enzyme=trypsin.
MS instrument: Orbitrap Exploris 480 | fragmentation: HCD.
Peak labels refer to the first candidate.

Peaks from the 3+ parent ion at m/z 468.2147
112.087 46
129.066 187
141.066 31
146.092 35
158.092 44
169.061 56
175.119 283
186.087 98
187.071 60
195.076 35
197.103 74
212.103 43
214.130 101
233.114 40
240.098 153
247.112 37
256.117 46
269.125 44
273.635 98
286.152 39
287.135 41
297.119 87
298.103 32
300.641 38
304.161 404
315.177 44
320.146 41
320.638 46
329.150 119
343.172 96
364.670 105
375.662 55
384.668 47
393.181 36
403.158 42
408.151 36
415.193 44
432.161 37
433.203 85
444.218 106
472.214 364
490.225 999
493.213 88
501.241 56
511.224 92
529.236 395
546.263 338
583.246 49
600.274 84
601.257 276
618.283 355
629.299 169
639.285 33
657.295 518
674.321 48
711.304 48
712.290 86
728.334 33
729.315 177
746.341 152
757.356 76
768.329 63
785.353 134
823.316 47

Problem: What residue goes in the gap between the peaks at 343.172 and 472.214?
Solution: The spacing comes out at 129.042. That corresponds to glutamate (E), residue mass 129.043.

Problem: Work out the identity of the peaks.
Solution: y1 +R = 175.119, y2 +E = 304.161, y3 +E = 433.203, y4 +G = 490.225, y5 +Q = 618.283, y6 +Q = 746.341, b2 +GR = 214.130, b3 +E = 343.172, b4 +E = 472.214, b5 +G = 529.236, b6 +Q = 657.295, b6(2+) = 329.150, b7 +Q = 785.353, b7(2+) = 393.181, y1-NH3 = 158.092, y2-H2O = 286.152, y2-NH3 = 287.135, y3-H2O = 415.193, y5-H2O = 600.274, y5-NH3 = 601.257, y5-H2O(2+) = 300.641, y6-H2O = 728.334, y6-NH3 = 729.315, y6-H2O(2+) = 364.670, b2-NH3 = 197.103, b5-H2O = 511.224, b5-H2O(2+) = 256.117, b6-H2O = 639.285, b6-H2O(2+) = 320.146, b6-NH3(2+) = 320.638, b7-NH3 = 768.329, b7-NH3(2+) = 384.668, a3 = 315.177, a4 = 444.218, a5 = 501.241, a6 = 629.299, a7 = 757.356, internal EG-H2O = 169.061, internal GQ = 186.087, internal EG = 187.071, imm. R-NH3 = 112.087

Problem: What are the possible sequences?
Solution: GREEGQQQGEER
Match probability: 99%
Not ruled out: none

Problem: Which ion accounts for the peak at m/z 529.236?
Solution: The peak at m/z 529.236 is the ion b5, which here means the first 5 residues (GREEG), charge 1+.

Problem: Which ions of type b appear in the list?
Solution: b2, b3, b4, b5, b6 and b7.

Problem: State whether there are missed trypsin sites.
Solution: 1 skipped, after R2.

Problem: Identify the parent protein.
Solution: Beta-conglycinin alpha' subunit (CG-1, P11827, Glycine max), residues 375 to 386; number of other genes with the same peptide: 5.